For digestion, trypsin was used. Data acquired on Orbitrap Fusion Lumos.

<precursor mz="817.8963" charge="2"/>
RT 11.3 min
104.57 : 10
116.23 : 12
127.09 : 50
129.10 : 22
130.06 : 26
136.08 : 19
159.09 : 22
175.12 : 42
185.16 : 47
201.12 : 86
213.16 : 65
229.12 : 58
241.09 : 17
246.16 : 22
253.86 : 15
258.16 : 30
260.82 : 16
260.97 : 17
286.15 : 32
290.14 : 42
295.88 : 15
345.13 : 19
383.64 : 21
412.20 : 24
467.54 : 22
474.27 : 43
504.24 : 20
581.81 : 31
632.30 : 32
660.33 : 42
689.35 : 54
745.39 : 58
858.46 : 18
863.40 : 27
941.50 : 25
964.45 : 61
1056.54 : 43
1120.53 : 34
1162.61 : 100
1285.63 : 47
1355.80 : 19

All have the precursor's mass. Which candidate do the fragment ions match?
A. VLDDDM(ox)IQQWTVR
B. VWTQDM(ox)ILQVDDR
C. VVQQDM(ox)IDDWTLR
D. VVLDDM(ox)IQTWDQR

Which one? B, VWTQDM(ox)ILQVDDR.

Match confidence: very high
Marked peaks:
- immonium W, 159.09
- y1, 175.12
- a2, 258.16
- b2, 286.15
- y2, 290.14
- y4, 504.24
- y5, 632.30
- y6, 745.39
- y7, 858.46
- y8-CH4SO, 941.50
- y9, 1120.53
- y11-CH4SO, 1285.63